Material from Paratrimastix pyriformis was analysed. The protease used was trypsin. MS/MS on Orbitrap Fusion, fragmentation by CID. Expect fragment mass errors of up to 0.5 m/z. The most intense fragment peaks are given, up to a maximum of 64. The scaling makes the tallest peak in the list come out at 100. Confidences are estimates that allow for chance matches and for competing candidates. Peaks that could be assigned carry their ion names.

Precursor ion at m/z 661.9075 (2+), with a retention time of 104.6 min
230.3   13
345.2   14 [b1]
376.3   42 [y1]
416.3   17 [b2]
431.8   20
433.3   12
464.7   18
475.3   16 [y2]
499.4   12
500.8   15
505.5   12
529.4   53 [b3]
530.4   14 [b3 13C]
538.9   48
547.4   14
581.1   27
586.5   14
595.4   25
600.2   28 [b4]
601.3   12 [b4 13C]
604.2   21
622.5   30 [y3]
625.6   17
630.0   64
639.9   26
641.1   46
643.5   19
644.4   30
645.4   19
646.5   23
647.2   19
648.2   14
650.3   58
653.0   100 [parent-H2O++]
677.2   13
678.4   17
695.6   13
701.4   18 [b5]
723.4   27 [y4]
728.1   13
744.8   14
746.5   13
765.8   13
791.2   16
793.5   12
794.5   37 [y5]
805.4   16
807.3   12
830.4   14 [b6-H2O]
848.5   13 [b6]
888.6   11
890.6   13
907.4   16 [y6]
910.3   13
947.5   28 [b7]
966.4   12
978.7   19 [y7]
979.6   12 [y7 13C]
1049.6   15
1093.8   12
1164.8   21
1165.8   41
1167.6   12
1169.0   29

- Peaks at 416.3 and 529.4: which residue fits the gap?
  Difference 113.1, in line with leucine or isoleucine (L/I) (residue mass 113.1).

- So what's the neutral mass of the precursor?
  That works out to 1321.800 Da: (m/z − 1.00728) × 2.

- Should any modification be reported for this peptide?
  Yes. The peptide carries the following: a TMT 6/10/11-plex tag on the N-terminus and a TMT 6/10/11-plex tag on K8.

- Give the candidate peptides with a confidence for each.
  (+229.16)-DALATFVK(+229.16)
Reliability: 0.99